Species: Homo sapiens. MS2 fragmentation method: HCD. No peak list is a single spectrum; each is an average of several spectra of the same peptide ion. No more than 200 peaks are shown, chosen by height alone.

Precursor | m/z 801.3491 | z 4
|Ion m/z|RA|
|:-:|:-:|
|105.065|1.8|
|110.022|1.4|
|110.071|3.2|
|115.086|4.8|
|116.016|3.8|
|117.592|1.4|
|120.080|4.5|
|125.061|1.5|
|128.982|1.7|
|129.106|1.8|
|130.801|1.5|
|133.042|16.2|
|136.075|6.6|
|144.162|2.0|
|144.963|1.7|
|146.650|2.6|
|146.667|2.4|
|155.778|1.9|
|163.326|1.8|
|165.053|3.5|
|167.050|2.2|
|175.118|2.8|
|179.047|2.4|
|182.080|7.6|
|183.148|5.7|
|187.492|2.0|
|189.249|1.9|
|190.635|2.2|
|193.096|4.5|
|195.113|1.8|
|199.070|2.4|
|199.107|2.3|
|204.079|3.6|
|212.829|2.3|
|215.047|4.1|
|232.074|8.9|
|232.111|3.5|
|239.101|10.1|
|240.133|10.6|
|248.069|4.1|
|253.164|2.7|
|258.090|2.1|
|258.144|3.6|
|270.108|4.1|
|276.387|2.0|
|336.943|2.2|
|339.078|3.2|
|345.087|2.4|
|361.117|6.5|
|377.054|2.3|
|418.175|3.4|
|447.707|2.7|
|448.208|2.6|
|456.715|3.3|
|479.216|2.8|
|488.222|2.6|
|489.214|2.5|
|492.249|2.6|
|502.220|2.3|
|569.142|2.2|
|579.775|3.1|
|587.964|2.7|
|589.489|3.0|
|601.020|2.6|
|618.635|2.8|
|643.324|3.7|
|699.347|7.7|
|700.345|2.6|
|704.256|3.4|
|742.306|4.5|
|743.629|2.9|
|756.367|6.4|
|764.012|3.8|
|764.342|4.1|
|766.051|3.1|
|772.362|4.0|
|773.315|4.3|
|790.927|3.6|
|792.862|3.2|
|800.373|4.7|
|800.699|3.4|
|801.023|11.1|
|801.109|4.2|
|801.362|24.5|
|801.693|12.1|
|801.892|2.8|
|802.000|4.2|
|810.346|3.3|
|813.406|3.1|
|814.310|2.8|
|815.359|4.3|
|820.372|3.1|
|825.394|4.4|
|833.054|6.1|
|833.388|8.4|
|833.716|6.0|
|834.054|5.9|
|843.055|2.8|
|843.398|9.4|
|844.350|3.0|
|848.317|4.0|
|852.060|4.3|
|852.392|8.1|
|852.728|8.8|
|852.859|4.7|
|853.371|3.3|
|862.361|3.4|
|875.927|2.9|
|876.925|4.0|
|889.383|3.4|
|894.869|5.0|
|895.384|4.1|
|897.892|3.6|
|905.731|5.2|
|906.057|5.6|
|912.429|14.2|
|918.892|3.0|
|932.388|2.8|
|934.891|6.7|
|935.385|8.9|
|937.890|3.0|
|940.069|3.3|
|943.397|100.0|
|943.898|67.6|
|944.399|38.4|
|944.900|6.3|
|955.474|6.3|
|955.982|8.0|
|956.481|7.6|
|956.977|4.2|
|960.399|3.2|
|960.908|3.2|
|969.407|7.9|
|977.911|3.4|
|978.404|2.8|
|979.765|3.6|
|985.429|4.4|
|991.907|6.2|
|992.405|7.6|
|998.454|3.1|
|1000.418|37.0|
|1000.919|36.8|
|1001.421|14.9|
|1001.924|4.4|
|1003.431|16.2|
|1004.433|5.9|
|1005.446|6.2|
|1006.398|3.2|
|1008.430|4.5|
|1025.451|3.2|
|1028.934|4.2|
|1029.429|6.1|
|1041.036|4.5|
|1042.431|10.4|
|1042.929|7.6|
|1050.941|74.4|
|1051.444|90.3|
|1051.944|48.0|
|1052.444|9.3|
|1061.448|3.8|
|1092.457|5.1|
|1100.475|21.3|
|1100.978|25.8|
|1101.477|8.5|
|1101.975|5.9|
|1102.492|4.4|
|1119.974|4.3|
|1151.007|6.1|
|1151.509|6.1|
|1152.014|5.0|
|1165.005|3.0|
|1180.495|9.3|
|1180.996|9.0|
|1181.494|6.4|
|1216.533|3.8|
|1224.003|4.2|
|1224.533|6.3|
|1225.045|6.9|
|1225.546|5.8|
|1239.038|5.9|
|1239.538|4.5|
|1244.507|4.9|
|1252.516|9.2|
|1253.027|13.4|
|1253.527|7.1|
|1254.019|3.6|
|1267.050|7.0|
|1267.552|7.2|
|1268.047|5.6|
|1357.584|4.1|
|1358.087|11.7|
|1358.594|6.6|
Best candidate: AC[+57.0215]EKPIGSC[+57.0215]VTNPC[+57.0215]GPRSRC[+57.0215]GPC[+57.0215]NTFGY (prob. 90%)
Modifications: carbamidomethylation on C2, carbamidomethylation on C9, carbamidomethylation on C14, carbamidomethylation on C20 and carbamidomethylation on C23
Intensity explained: 62%
Bond coverage: 13 of 27
Protein: Keratin, type I cuticular Ha3-II (KRT33B, Q14525)
Species: Homo sapiens
Peak annotations: 943.397 -> y16++, 1051.444 -> y18++ isotope, 1050.941 -> y18++, 943.898 -> y16++ isotope, 1051.944 -> y18++ 2nd isotope, 944.399 -> y16++ 2nd isotope, 1000.418 -> y17++, 1000.919 -> y17++ isotope, 1100.978 -> y19++ isotope, 1100.475 -> y19++, 133.042 -> C(cam) immonium, 1003.431 -> b9+, 1001.421 -> y17++ 2nd isotope, 1253.027 -> y22++ isotope, 1358.087 -> y24++ isotope, 240.133 -> int. EK-H2O, 1042.431 -> y18-NH3++, 239.101 -> y2+, 843.398 -> b8+, 1180.495 -> y20++, 1052.444 -> y18++ 3rd isotope, 1252.516 -> y22++, 1180.996 -> y20++ isotope, 935.385 -> y16-NH3++ isotope, 232.074 -> b2+, 1101.477 -> y19++ 2nd isotope, 699.347 -> b6+, 182.080 -> y1+, 992.405 -> y17-NH3++ isotope, 1042.929 -> y18-NH3++ isotope, 1253.527 -> y22++ 2nd isotope, 934.891 -> y16-NH3++, 1358.594 -> y24++ 2nd isotope, 136.075 -> Y immonium, 361.117 -> b3+, 1181.494 -> y20++ 2nd isotope, 756.367 -> b7+, 944.900 -> y16++ 3rd isotope, 1005.446 -> b9+ 2nd isotope, 991.907 -> y17-NH3++, 1004.433 -> b9+ isotope, 1101.975 -> y19++ 3rd isotope, 894.869 -> y15++, 120.080 -> F immonium, 985.429 -> b9-H2O+, 1001.924 -> y17++ 3rd isotope, 825.394 -> b8-H2O+, 1224.003 -> y21++, 1357.584 -> y24++, 248.069 -> int. SC[+57.0215], 895.384 -> y15++ isotope, 1254.019 -> y22++ 3rd isotope, 204.079 -> a2+, 258.144 -> int. EK, 418.175 -> int. C[+57.0215]EK, 700.345 -> b6+ isotope, 489.214 -> b4+, 502.220 -> b9++, 258.090 -> int. PC[+57.0215]